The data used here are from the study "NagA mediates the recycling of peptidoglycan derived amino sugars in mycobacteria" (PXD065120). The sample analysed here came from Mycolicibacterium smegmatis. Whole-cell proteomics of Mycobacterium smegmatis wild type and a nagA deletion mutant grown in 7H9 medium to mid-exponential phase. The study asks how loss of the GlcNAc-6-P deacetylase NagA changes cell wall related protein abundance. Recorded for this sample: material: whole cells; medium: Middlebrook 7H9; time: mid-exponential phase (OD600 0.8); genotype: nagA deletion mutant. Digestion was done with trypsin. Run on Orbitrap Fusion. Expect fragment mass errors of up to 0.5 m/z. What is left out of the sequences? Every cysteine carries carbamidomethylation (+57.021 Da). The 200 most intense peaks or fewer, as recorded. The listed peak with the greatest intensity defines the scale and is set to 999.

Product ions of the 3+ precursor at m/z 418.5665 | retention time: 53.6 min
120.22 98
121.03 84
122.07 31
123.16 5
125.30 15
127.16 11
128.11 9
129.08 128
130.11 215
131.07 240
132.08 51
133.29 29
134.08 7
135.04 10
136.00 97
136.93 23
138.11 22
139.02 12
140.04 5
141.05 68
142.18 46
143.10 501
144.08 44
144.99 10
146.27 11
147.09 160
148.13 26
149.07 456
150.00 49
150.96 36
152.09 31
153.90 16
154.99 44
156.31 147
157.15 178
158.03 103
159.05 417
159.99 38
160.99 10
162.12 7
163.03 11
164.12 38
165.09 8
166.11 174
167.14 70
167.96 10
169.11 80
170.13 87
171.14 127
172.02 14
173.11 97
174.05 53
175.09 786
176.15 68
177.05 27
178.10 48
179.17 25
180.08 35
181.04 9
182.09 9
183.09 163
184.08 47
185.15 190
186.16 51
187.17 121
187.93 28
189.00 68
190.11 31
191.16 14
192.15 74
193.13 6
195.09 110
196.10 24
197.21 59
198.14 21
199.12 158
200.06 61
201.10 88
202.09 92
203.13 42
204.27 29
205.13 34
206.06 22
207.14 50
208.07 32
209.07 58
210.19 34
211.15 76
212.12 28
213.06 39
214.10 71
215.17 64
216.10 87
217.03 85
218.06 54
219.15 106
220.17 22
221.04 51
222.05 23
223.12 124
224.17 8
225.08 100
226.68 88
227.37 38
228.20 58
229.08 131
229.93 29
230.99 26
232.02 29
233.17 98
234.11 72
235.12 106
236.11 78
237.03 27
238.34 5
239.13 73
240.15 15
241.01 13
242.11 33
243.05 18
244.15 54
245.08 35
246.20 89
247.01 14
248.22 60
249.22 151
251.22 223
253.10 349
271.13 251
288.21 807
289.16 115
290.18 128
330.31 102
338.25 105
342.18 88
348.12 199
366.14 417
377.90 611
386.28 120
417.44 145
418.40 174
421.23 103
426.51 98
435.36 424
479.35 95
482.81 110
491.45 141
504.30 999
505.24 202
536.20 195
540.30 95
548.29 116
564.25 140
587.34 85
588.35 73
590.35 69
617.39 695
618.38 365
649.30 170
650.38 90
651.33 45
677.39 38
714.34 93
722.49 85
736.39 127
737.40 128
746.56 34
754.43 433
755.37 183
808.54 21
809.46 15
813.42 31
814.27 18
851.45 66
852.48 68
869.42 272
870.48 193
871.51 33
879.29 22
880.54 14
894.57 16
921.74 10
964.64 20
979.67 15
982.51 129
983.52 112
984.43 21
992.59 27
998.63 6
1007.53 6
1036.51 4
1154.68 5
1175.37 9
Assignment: TGIIDHLSEIR
ID confidence: 0.99
Chemical formula: C54H92N16O18
Calculated mass: 1252.6776 Da
Share of listed intensity explained: 42%
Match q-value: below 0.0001
Protein match: Putative glutamate--cysteine ligase 2-1 (MSMEG_0836, A0QQQ2)
Species: Mycolicibacterium smegmatis
Measured neutral mass: 1252.678 Da
Stretches of unproven order: T1-G2, S8-E9
Peak assignments:
- y4, 504.30
- y2, 288.21
- y1, 175.09
- y5, 617.39
- y6^2+, 377.90
- y6, 754.43
- y7^2+, 435.36
- b2, 159.05
- y9^3+, 366.14
- y5 M+1, 618.38
- y4^2+, 253.10
- y7, 869.42
- a2, 131.07
- y4 M+1, 505.24
- y7 M+1, 870.48
- y6 M+1, 755.37
- y1-H2O, 157.15
- y8, 982.51
- y6-NH3, 737.40
- y9^2+, 548.29
- b10^2+, 540.30
- b2-H2O, 141.05
- a3, 244.15